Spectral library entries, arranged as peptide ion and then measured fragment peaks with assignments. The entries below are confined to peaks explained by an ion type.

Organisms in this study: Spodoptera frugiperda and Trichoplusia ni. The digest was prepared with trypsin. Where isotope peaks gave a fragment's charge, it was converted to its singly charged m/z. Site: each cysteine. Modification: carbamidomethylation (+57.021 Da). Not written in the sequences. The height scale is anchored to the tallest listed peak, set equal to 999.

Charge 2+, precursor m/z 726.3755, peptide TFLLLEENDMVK
120.081	185	imm(F)
129.102	97	y1-H2O
130.086	80	y1-NH3
147.113	148	y1
199.181	175	internal-LL-CO
215.139	50	internal-LE-CO
221.129	999	a2
227.175	115	internal-LL
243.133	81	internal-LE
244.093	65	internal-EN
246.181	61	y2
249.124	924	b2
261.160	55	internal-FL
344.197	67	b3-H2O
356.218	64	internal-LLE
361.119	62	internal-NDM
362.207	383	b3
377.222	95	y3
475.291	55	b4
606.292	90	y5
735.336	129	y6
846.361	53	y7-H2O
864.376	237	y7
977.461	332	y8
1090.546	188	y9
1203.631	99	y10
Probability correct: 0.99

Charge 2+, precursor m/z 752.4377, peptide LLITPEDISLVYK
129.102	121	y1-H2O
130.086	76	y1-NH3
136.076	334	imm(Y)
147.113	155	y1
187.144	133	internal-IT-CO
197.128	67	internal-IT-H2O
199.108	100	internal-TP
199.180	860	a2
201.123	66	internal-IS
215.139	303	internal-IT
227.103	91	internal-PE
227.175	999	b2
310.176	187	y2
310.212	78	internal-LIT-H2O
328.223	117	internal-LIT
340.259	91	b3
342.129	350	internal-PED
409.244	65	y3
441.307	72	b4
455.214	189	internal-PEDI
522.328	70	y4
542.243	94	internal-PEDIS
609.363	140	y5
655.330	133	internal-PEDISL
722.447	91	y6
837.467	142	y7
966.515	117	y8
1063.567	788	y9
1164.614	189	y10
Probability correct: 0.99

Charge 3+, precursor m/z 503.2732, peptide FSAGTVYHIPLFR
110.072	104	imm(H)
120.081	999	imm(F)
131.081	34	internal-SA-CO
136.076	71	imm(Y)
159.077	29	internal-SA
175.119	96	y1
183.149	25	internal-IP-CO
201.123	88	internal-TV
207.113	139	a2
211.144	23	internal-IP
212.103	31	internal-AGT-H2O
217.098	49	b2-H2O
223.156	29	internal-HI-CO
230.113	27	internal-AGT
235.107	46	b2
251.150	27	internal-HI
263.139	24	internal-VY
301.129	49	internal-YH
305.159	23	y2-NH3
414.213	27	internal-YHI
515.297	43	y4-NH3
532.324	299	y4
645.409	110	y5
782.467	171	y6
945.530	159	y7
1044.594	31	y8
Probability correct: 0.99

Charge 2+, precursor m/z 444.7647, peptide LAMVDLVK
129.102	260	y1-H2O
130.086	194	y1-NH3
147.113	398	y1
157.133	999	a2
175.090	89	internal-AM-CO
185.128	458	b2
187.108	242	internal-VD-CO
201.123	112	internal-DL-CO
203.085	132	internal-AM
203.121	162	internal-MV-CO
215.102	132	internal-VD
229.118	146	internal-DL
231.116	118	internal-MV
246.181	242	y2
328.186	344	internal-VDL
346.143	614	internal-MVD
359.265	182	y3
417.180	141	internal-AMVD
459.227	294	internal-MVDL
474.292	250	y4
530.268	133	b5
573.360	273	y5
704.401	466	y6
775.436	394	y7
Probability correct: 0.99